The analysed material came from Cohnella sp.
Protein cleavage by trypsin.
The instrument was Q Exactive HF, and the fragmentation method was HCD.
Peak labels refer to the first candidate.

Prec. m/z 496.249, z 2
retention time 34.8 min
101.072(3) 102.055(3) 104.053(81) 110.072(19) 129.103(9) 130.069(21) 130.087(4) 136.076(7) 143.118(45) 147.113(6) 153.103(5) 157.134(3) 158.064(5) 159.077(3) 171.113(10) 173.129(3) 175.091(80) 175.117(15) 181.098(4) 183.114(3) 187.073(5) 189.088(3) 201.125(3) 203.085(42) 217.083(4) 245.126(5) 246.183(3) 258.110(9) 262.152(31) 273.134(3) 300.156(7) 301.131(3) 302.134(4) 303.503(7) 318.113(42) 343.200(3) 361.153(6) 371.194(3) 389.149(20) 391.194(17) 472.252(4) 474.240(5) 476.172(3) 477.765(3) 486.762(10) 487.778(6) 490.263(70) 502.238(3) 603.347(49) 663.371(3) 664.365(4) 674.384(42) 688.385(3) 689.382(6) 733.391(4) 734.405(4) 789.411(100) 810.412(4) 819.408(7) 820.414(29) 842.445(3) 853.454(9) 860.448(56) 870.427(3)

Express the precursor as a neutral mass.
Multiplying (m/z − 1.00728) by 2 gives a neutral mass of 990.483 Da.

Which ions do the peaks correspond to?
102.055: imm(E)
104.053: imm(M)
159.077: AD-CO internal
175.091: a2+
175.117: y1+
187.073: AD internal
189.088: ES-CO internal
203.085: b2+
217.083: ES internal
245.126: y2-NH3+
258.110: ADA internal
262.152: y2+
300.156: DAI internal
318.113: b3+
361.153: a4+
371.194: ADAI internal
389.149: b4+
391.194: y3+
472.252: y4-H2O+
474.240: a5+
490.263: y4+
502.238: b5+
603.347: y5+
674.384: y6+
789.411: y7+
842.445: y8-H2O+
860.448: y8+

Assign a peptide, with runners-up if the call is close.
MADAIVESR
P(correct): 99%

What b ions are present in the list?
b2, b3, b4 and b5.